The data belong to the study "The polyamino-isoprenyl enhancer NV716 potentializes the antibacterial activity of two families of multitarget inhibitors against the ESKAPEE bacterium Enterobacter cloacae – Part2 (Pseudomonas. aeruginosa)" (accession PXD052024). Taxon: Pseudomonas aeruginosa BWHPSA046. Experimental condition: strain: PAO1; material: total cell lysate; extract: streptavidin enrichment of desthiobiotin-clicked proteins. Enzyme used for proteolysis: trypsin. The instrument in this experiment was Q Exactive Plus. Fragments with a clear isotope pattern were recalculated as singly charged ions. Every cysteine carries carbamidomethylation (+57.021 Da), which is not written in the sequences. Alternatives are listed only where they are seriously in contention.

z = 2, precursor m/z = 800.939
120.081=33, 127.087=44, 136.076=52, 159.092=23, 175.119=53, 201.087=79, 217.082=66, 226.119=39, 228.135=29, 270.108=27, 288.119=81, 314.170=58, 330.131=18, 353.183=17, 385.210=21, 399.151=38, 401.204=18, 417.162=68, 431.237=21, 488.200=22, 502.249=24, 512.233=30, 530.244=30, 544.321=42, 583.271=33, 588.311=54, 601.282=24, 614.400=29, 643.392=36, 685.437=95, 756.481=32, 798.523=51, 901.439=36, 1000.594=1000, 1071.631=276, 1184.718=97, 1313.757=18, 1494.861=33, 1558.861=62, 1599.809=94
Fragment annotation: y1 +R at 175.119, y3 +QQ at 431.237, y4 +I at 544.321, y5 +V at 643.392, y6 +L at 756.481, y8 +PF at 1000.594, y9 +A at 1071.631, y10 +L at 1184.718, y11 +E at 1313.757, b2 +SE at 217.082, b3 +A at 288.119, b4 +E at 417.162, b5 +L at 530.244, b6 +A at 601.282, b3-H2O at 270.108, b4-H2O at 399.151, b5-H2O at 512.233, b6-H2O at 583.271, a5 at 502.249, int EA at 201.087, int AEL at 314.170, int EAE at 330.131, int AELA at 385.210, immonium F at 120.081
Candidate: SEAELAPFLVIQQR
Probability: 99%
PTMs: none
Calculated mass: 1599.8621 Da
Order not shown by the fragments: S1-E2, P7-F8